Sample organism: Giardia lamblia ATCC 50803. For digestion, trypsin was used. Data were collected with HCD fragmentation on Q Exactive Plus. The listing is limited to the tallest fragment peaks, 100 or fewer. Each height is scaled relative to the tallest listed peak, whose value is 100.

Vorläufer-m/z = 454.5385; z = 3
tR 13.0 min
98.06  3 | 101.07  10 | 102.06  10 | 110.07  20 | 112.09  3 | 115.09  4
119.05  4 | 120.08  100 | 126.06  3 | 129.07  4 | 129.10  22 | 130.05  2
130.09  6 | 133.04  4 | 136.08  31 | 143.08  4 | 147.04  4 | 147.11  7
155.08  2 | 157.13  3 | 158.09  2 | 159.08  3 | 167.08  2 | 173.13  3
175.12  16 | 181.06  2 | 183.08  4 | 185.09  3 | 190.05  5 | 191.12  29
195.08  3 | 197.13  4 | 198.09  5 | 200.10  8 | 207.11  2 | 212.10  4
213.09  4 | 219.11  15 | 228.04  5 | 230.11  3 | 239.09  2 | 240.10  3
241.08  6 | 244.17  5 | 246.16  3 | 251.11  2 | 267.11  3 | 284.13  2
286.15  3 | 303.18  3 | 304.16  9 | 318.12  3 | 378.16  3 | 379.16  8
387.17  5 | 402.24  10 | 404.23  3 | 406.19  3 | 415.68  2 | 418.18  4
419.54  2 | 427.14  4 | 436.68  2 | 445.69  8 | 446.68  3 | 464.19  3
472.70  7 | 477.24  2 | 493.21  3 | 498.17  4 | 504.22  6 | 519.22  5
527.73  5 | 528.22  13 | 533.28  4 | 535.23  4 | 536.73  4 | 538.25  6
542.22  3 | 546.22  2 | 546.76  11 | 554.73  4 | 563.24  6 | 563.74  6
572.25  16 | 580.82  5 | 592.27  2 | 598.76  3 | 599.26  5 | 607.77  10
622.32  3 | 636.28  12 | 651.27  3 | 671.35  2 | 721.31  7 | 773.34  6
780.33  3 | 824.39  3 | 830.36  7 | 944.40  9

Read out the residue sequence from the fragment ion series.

A precursor at m/z 454.5385 with charge 3+ means a neutral mass of 1360.594 Da.

y series from the C-terminal end, starting value H2O + H+ (19.018):
y1 175.12: +156.10 = R
y2 246.16: +71.04 = A
y3 406.19: +160.03 = C(+57.02)
y4 535.23: +129.04 = E
y5 636.28: +101.05 = T
y6 773.34: +137.06 = H
y7 830.36: +57.02 = G
y8 944.40: +114.04 = N
Delta (MH+ - last y): 417.20 = an unresolved gap

So far the sequence reads [gap 417.20]NGHTEC[+57.0215]AR, with masses in place of the unread parts.

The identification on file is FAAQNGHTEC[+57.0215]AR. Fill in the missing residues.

417.20 = FAAQ (calculated 417.201)
The whole peptide comes to 1360.594 Da, against 1360.594 measured.

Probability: 99%
Annotation: 101.07: immonium Q; 102.06: immonium E; 110.07: immonium H; 112.09: immonium R-NH3; 115.09: int AA-CO; 120.08: immonium F; 133.04: immonium C(cam); 143.08: int AA; 158.09: y1-NH3; 175.12: y1; 191.12: a2; 200.10: int AQ; 219.11: b2; 246.16: y2; 378.16: y6-H2O²⁺; 387.17: y6²⁺; 406.19: y3; 415.68: y7²⁺; 464.19: y8-NH3²⁺; 472.70: y8²⁺; 527.73: y9-H2O²⁺; 528.22: y9-NH3²⁺; 535.23: y4; 536.73: y9²⁺; 563.24: y10-H2O²⁺; 563.74: y10-NH3²⁺; 572.25: y10²⁺; 598.76: y11-H2O²⁺; 599.26: y11-NH3²⁺; 607.77: y11²⁺; 636.28: y5; 773.34: y6; 830.36: y7; 944.40: y8